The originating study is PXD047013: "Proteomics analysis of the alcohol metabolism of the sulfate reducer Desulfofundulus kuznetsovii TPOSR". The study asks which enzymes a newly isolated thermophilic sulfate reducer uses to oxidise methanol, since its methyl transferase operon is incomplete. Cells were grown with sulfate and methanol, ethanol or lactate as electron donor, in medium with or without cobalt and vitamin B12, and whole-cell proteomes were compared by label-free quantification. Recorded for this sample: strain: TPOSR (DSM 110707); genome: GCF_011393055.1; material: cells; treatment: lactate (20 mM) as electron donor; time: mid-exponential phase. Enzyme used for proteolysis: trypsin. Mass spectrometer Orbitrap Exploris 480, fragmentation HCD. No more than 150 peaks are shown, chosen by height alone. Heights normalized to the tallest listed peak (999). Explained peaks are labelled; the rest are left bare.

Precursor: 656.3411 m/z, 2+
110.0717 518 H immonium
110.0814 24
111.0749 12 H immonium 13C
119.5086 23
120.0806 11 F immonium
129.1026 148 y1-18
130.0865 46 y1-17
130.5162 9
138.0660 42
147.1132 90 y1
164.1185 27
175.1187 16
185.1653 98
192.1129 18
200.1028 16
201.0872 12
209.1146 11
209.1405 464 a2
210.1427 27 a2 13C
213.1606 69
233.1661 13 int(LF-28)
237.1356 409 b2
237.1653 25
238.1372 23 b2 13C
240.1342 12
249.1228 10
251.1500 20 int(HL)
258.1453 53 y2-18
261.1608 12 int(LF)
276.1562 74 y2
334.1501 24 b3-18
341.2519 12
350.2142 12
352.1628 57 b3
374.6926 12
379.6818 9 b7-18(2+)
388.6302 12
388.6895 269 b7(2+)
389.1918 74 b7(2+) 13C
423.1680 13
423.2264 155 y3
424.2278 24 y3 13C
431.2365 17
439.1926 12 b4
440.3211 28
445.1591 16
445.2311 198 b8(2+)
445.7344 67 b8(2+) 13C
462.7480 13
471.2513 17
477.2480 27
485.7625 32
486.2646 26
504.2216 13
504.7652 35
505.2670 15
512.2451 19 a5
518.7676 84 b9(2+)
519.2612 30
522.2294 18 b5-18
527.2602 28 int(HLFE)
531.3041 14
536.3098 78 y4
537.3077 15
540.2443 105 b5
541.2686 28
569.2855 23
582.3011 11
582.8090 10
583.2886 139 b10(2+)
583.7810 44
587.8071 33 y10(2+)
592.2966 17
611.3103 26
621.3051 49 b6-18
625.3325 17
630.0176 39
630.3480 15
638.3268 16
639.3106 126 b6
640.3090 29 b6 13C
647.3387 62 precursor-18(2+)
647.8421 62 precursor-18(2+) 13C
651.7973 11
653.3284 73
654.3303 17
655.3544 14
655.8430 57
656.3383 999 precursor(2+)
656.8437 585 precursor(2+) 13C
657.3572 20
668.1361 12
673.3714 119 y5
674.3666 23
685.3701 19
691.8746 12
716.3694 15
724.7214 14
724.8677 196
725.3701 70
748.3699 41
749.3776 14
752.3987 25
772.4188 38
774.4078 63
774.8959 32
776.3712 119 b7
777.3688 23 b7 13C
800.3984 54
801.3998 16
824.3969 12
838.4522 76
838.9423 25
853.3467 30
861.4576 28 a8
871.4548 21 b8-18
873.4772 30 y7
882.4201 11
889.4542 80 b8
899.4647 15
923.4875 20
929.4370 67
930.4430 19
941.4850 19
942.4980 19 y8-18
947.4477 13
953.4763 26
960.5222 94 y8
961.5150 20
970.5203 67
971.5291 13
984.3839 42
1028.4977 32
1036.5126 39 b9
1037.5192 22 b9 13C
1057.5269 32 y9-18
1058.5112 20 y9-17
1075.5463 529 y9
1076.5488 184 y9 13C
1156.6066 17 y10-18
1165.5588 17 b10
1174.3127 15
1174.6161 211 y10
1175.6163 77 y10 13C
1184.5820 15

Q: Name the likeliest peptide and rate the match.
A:
#1 HVDSTVHLFEK (high)

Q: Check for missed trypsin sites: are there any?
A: Zero missed sites.

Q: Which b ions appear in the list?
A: b2, b3, b4, b5, b6, b7, b8, b9 and b10.

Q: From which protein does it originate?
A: Adenylyl-sulfate reductase subunit alpha (aprA, A0A6N7ITY8, Desulfofundulus thermobenzoicus), residues 100 to 110; it is shared, with other genes numbering 2.